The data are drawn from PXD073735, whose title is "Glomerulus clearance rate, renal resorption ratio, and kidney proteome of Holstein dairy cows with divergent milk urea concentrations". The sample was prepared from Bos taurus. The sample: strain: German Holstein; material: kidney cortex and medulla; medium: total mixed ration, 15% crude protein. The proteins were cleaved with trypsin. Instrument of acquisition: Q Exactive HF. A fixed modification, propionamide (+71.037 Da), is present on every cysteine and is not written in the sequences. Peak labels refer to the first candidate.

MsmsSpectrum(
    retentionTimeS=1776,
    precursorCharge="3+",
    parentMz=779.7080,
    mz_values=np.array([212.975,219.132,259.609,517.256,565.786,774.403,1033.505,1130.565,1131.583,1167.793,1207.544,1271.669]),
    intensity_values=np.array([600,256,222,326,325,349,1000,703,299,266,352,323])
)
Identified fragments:
y8	774.403
y12	1130.565
y12(2+)	565.786
b11	1033.505
b11(2+)	517.256
b12	1207.544
Suggested sequence: KGDQGGPPPQACPSTAGETPSGVK, probability 60%; another sequence or form, probability 40%